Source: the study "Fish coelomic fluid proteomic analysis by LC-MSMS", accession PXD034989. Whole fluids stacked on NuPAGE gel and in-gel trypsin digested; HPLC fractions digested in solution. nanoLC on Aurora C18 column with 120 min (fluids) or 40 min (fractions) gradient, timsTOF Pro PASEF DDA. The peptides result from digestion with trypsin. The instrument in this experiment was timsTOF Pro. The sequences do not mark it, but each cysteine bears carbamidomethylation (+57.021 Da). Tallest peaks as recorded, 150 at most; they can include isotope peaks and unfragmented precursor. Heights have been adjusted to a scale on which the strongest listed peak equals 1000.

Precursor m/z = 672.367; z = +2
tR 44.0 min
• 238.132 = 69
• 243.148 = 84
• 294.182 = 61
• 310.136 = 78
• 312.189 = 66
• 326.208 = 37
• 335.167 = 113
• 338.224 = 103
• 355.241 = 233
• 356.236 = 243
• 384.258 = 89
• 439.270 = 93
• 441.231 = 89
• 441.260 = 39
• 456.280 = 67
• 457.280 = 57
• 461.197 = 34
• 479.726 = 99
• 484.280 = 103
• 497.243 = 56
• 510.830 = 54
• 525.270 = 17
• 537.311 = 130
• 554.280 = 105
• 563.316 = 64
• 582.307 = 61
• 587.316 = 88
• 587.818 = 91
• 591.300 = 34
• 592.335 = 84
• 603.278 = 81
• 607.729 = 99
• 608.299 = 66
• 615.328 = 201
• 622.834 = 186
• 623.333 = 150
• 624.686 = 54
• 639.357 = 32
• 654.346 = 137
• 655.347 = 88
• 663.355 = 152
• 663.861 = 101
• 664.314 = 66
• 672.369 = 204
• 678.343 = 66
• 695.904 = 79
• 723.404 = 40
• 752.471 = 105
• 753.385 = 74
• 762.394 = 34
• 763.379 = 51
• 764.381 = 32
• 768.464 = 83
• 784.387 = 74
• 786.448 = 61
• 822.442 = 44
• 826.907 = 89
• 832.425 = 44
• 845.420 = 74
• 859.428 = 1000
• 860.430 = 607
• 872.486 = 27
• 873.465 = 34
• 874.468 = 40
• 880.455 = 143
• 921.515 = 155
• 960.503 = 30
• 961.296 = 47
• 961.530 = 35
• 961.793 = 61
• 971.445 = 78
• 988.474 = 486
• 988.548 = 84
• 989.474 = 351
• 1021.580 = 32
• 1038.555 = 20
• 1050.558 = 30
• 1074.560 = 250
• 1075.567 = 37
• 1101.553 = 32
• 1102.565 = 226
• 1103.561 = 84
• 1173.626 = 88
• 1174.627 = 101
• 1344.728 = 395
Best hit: VAVNSSHLLEFK, possible or VAVNSSHILEFK, possible
These differ only by I and L, which have the same mass.
Precursor neutral mass: 1342.719 Da
Annotation (best match): 1074.560 [y9], 672.369 [p^2+], 622.834 [y11^2+], 921.515 [b9], 623.333 [y11^2+ M+1], 1174.627 [y10 M+1], 587.818 [y10^2+ M+1], 587.316 [y10^2+], 1173.626 [y10], 294.182 [y2], 786.448 [y6], 1075.567 [y9 M+1], 1050.558 [b10]